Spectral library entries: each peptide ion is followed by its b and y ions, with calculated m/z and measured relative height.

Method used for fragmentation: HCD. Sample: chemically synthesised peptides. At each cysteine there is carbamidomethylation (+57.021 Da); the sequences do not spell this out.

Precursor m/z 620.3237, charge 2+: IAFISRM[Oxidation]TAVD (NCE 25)
134.0448 8.00 = y1
185.1284 39.99 = b2
233.1132 62.01 = y2
304.1503 5.00 = y3
332.1969 42.99 = b3
405.1980 4.00 = y4
418.2284 2.00 = b7++
445.2809 8.00 = b4
468.7522 30.00 = b8++
504.2708 75.98 = b9++
528.2631 24.00 = y9++
552.2334 2.00 = y5
553.8050 31.01 = b10++
563.7817 1.00 = y10++
688.4141 4.00 = b6
708.3345 9.00 = y6
795.3665 56.01 = y7
835.4495 7.00 = b7
908.4506 33.01 = y8
936.4971 16.00 = b8
1007.5342 100.00 = b9
1055.5190 36.01 = y9
1106.6027 6.00 = b10
1126.5562 11.00 = y10

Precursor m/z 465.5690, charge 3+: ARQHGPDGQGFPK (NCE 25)
147.1128 8.00 = y1
228.1455 2.00 = b2
244.1656 77.00 = y2
247.1351 22.00 = b4++
275.6459 49.00 = b5++
324.1722 7.00 = b6++
356.2041 5.00 = b3
381.6857 45.00 = b7++
391.2340 2.00 = y3
410.1964 6.00 = b8++
423.2112 46.00 = y8++
448.2554 10.00 = y4
451.7220 52.00 = y9++
474.2257 15.00 = b9++
493.2630 77.00 = b4
502.7365 97.02 = b10++
520.2514 4.00 = y10++
550.2845 32.01 = b5
576.2707 100.00 = b11++
624.7971 2.00 = b12++
633.3355 30.00 = y6
748.3624 26.00 = y7
762.3641 4.00 = b7
845.4152 28.00 = y8
902.4366 18.99 = y9
1004.4656 5.00 = b10

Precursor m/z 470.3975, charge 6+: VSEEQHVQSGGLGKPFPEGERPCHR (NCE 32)
175.1190 15.00 = y1
187.1077 8.00 = b2
304.4803 1.00 = y7+++
312.1779 1.00 = y2
355.6588 2.00 = b6++
363.1848 3.00 = y5++
379.8455 7.00 = y9+++
405.1931 1.00 = b7++
427.7061 1.00 = y6++
456.2169 37.01 = y7++
461.2192 4.00 = y11+++
469.2223 2.00 = b8++
472.2085 1.00 = y3
503.9175 1.00 = y12+++
512.7383 3.00 = b9++
520.7382 18.99 = y8++
522.9247 2.00 = y13+++
560.9495 2.00 = b16+++
569.2613 56.01 = y4
569.7598 27.00 = b11++
579.6265 2.00 = y15+++
598.6337 4.00 = y16+++
626.3018 1.00 = b12++
627.6443 5.00 = y17+++
642.7988 9.00 = y10++
670.3305 2.00 = y18+++
691.3251 100.00 = y11++
703.3533 2.00 = y19+++
710.3104 6.00 = b6
725.3624 2.00 = y5
749.0396 1.00 = y20+++
755.3726 2.00 = y12++
783.8834 9.00 = y13++
809.3788 2.00 = b7
840.4254 2.00 = y14++
897.4468 1.00 = y16++
940.9628 2.00 = y17++

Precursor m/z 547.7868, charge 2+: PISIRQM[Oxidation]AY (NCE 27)
182.0812 6.00 = y1
211.1441 28.00 = b2
253.1183 3.00 = y2
298.1761 7.00 = b3
411.2602 2.00 = b4
421.7313 13.00 = b7++
457.2498 18.01 = b8++
499.2604 1.00 = y8++
567.3613 3.00 = b5
684.3134 8.00 = y5
695.4199 2.00 = b6
797.3975 7.00 = y6
842.4553 3.00 = b7
884.4294 100.00 = y7
913.4924 3.00 = b8
997.5135 18.01 = y8

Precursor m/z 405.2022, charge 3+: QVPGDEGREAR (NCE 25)
175.1190 2.00 = y1
228.1343 4.00 = b2
246.1561 2.00 = y2
294.6642 3.00 = y5++
359.1855 9.00 = y6++
416.6990 2.00 = y7++
445.2097 9.00 = y8++
484.7253 1.00 = b9++
493.7361 100.00 = y9++
543.2703 1.00 = y10++

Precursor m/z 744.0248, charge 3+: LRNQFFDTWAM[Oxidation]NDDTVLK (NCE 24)
147.1128 14.71 = y1
260.1969 14.71 = y2
460.3130 2.94 = y4
461.2325 5.88 = b7++
476.2262 11.77 = y8++
511.7563 38.23 = b8++
575.3399 5.88 = y5
604.7960 35.30 = b9++
640.3146 11.77 = b10++
655.3083 5.88 = y11++
659.3624 14.71 = b5
690.3668 11.77 = y6
713.8323 5.88 = b11++
804.4098 32.35 = y7
806.4308 14.71 = b6
921.4577 20.59 = b7
951.4452 47.07 = y8
1022.5054 100.00 = b8
1208.5847 23.54 = b9
1279.6218 5.88 = b10